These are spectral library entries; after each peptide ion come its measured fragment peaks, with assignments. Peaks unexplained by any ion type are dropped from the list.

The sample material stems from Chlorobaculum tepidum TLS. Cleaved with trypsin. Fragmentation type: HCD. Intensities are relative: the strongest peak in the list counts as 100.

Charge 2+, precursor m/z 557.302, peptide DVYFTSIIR
187.108[94] (a2)
215.103[28] (b2)
271.177[6] (y2-NH3)
283.144[20] (int. YF-CO)
288.202[4] (y2)
311.139[8] (int. YF)
378.167[10] (b3)
401.286[5] (y3)
441.248[4] (y7-H2O++)
488.319[22] (y4)
589.367[70] (y5)
718.423[7] (y6-H2O)
736.435[81] (y6)
881.485[5] (y7-H2O)
899.498[100] (y7)
ID confidence: very strong

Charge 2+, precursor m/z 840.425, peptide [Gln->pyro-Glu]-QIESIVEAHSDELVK
197.128[76] (a2)
225.123[94] (b2)
300.155[55] (int. VEA)
423.187[100] (b4-H2O)
441.197[69] (b4)
536.275[42] (b5-H2O)
690.365[54] (y6)
827.421[44] (y7)
1027.502[48] (y9)
1126.576[76] (y10)
1434.677[43] (b13)
ID confidence: very strong

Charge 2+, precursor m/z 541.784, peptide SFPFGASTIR
207.113[73] (a2)
217.134[51] (int. FP-CO)
235.108[8] (b2)
245.129[17] (int. FP)
276.135[18] (int. FGA)
288.204[5] (y2)
424.736[67] (y8++)
476.283[7] (y4)
547.321[8] (y5)
604.342[100] (y6)
751.410[97] (y7)
848.462[82] (y8)
ID confidence: very strong

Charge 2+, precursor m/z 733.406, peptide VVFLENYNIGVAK
199.144[100] (b2)
200.139[8] (y2-H2O)
201.124[9] (y2-NH3)
218.150[33] (y2)
219.149[12] (int. VF-CO)
228.134[9] (int. NI)
233.165[59] (int. FL-CO)
243.134[9] (int. LE)
244.093[11] (int. EN)
247.144[9] (int. VF)
261.160[30] (int. FL)
278.114[18] (int. NY)
317.219[8] (y3)
346.213[43] (b3)
357.177[8] (int. LEN)
374.240[52] (y4)
487.324[25] (y5)
584.337[13] (y6-NH3)
601.367[28] (y6)
764.430[24] (y7)
878.472[51] (y8)
989.503[14] (y9-H2O)
990.487[12] (y9-NH3)
1007.515[92] (y9)
1120.598[43] (y10)
1250.635[8] (y11-NH3)
1267.665[55] (y11)
ID confidence: very strong